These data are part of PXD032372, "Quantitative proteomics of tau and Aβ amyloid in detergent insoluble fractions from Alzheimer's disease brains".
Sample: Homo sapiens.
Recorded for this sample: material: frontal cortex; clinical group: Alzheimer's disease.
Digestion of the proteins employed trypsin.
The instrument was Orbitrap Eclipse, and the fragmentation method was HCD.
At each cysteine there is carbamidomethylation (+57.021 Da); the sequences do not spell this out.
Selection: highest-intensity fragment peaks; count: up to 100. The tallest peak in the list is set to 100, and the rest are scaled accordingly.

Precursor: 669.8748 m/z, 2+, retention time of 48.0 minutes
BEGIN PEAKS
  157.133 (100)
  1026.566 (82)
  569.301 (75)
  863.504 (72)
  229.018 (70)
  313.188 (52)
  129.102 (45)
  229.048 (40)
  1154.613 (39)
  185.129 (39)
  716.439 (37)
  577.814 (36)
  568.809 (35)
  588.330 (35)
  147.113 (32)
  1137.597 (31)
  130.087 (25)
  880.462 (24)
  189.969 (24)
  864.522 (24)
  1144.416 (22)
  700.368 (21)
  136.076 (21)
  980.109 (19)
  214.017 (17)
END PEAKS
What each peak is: 147.113 = y1 +K, 863.504 = y8, 1026.566 = y9 +Y, 1154.613 = y10 +Q, 577.814 = y10++, 185.129 = b2 +AL, 313.188 = b3 +Q, 129.102 = y1-H2O, 130.087 = y1-NH3, 1137.597 = y10-NH3, 568.809 = y10-H2O++, 569.301 = y10-NH3++, 157.133 = a2, 136.076 = immonium Y
Ranking:
#1 ALQYLKIM[Oxidation]AGSK (confidence 0.90)
Mods: oxidation on M8; Mass error: -2.0 ppm; Explained intensity: 67%; Bonds covered: 4 of 11; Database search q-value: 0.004; From protein: RISC-loading complex subunit TARBP2 (TARBP2, Q15633); Species: Homo sapiens; Measured neutral mass: 1337.735 Da